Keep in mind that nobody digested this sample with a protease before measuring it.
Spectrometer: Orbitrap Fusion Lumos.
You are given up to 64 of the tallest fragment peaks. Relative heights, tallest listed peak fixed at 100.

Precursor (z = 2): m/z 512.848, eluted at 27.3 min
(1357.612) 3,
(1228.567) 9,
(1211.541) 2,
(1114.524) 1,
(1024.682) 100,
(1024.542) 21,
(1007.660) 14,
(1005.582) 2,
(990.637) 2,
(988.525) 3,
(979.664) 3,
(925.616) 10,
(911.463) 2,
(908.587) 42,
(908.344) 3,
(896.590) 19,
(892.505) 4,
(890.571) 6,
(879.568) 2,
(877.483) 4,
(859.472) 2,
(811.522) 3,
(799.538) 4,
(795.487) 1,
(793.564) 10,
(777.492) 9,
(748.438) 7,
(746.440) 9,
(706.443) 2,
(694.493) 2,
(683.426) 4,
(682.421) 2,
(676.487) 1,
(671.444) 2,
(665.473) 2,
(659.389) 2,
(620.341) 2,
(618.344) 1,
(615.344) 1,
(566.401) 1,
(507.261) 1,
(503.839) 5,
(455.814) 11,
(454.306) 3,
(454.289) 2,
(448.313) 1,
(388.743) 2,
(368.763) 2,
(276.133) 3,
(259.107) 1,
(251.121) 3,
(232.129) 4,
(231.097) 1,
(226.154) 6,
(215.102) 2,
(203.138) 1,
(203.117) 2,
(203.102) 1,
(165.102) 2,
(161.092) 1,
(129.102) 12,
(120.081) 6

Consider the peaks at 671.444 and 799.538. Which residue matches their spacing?
They sit 128.094 apart, and that matches lysine (K) (residue mass 128.095).

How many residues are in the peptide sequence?
A total of 9 residues.

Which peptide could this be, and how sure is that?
{"KPKIKVVNV": "near certain"}

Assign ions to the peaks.
* 215.102 = y2-NH3
* 226.154 = b2
* 232.129 = y2
* 454.306 = b8^2+
* 503.839 = prec-H2O^2+
* 671.444 = y6
* 676.487 = b6-H2O
* 694.493 = b6
* 793.564 = b7
* 799.538 = y7
* 879.568 = y8-NH3
* 896.590 = y8
* 1024.682 = prec

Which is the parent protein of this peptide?
Heat shock protein 105 kDa (HSPH1, Q92598), residues 586 to 594.